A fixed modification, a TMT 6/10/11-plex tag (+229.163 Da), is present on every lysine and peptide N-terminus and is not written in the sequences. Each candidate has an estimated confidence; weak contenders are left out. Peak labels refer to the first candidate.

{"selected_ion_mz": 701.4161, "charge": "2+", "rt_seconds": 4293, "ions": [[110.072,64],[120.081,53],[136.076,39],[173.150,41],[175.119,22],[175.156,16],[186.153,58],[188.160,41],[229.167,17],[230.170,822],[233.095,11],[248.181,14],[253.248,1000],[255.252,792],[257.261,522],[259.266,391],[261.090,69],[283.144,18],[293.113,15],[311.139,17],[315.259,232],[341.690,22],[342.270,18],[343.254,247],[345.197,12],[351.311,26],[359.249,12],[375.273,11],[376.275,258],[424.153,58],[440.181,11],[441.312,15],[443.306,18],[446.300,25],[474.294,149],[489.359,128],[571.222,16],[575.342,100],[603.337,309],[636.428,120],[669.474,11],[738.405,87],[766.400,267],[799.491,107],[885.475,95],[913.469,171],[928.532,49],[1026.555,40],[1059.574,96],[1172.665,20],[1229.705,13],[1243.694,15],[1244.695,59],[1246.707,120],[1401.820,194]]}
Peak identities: y1 = 376.275 | y2 = 489.359 | y3 = 636.428 | y4 = 799.491 | y5 = 928.532 | y6 = 1059.574 | b1 = 343.254 | b2 = 474.294 | b3 = 603.337 | b4 = 766.400 | b5 = 913.469 | b6 = 1026.555 | y1-NH3 = 359.249 | a1 = 315.259 | a2 = 446.300 | a3 = 575.342 | a4 = 738.405 | a5 = 885.475 | p = 1401.820 | int. MEY = 424.153 | int. EYF = 440.181 | int. MEYF = 571.222 | imm(F) = 120.081 | imm(Y) = 136.076 | tag ion = 230.170
Peptide matches:
* IMEYFIK (confidence 99%)
Modified residues: only the fixed ones
Calculated mass: 1400.8143 Da
Error: +2.4 ppm
Explained intensity: 52%
Bonds covered: 6 of 6
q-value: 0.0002
From protein: Luminal-binding protein 4 (KIW84_070677, A0A9D4ZUW7)
Neutral mass: 1400.818 Da
Order not shown by the fragments: none

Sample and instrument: Organism: Lathyrus oleraceus subsp. oleraceus. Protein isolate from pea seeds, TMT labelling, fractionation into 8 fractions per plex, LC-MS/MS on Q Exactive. Recorded for this sample: material: seed protein isolate. Digestion of the proteins employed trypsin. MS used: Q Exactive.